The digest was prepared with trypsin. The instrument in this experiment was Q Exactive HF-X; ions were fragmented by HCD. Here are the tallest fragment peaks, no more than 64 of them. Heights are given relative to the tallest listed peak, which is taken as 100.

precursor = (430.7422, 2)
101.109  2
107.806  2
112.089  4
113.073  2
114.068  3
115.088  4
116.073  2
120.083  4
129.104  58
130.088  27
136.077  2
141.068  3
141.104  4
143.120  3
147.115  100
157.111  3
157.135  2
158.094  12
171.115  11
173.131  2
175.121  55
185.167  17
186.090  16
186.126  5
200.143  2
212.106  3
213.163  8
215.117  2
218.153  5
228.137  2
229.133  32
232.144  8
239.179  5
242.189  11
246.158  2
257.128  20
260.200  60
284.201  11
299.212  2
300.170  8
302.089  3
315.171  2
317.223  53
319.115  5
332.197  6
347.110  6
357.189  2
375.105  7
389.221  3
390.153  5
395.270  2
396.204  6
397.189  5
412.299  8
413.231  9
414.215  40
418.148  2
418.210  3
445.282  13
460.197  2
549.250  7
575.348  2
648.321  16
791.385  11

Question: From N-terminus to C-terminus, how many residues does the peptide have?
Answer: A total of 8 residues.

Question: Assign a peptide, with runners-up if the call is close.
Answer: VIVMADGR (prob. 99%)

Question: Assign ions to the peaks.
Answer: 112.089 = immonium R-NH3, 157.111 = y1-H2O, 158.094 = y1-NH3, 175.121 = y1, 185.167 = a2, 213.163 = b2, 215.117 = y2-NH3, 232.144 = y2, 418.210 = y4, 549.250 = y5, 648.321 = y6

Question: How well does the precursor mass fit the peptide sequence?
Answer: The mass error is +13.1 ppm, as the calculated m/z is 430.7366.

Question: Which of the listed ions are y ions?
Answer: y1, y2, y4, y5 and y6.